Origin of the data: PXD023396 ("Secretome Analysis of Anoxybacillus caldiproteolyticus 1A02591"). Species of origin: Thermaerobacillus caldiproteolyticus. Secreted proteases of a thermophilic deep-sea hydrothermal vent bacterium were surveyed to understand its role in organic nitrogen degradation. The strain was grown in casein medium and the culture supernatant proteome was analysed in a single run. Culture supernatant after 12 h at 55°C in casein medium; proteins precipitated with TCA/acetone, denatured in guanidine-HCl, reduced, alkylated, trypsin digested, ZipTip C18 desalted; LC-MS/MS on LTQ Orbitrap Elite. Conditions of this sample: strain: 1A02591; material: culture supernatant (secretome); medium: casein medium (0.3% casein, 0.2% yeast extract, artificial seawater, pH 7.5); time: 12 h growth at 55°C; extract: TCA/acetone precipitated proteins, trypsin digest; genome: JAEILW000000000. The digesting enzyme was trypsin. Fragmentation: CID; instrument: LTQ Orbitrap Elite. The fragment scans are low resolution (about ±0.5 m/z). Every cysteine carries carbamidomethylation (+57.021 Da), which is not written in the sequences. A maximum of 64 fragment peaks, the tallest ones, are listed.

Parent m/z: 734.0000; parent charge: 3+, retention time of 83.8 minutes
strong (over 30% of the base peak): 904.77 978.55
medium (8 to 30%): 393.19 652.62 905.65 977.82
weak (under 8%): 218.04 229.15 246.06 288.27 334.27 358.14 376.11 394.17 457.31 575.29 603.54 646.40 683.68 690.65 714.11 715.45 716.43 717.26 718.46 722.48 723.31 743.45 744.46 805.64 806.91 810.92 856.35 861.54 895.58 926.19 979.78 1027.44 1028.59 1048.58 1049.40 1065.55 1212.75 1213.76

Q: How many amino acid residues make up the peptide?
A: Residue count: 19.

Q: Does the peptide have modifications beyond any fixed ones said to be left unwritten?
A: Negative.

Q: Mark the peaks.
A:
  743.45 y6
  856.35 y15²⁺
  904.77 y16²⁺ +P
  603.54 y16³⁺
  977.82 y17²⁺ +F
  652.62 y17³⁺
  246.06 b2 +NM
  393.19 b3 +F
  722.48 b6 +PTM
  895.58 y16-H2O²⁺
  376.11 b3-NH3
  394.17 b3 iso1
  744.46 y6 iso1

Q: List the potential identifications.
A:
  NMFPTMIEYASGDPHYAQK (99%)

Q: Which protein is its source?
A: Uncharacterized protein (HNR31_000667, A0A7V9Z4S7), residues 165 to 183.

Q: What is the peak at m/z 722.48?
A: For m/z 722.48, the assignment is b6: the first 6 residues (NMFPTM), charge 1+.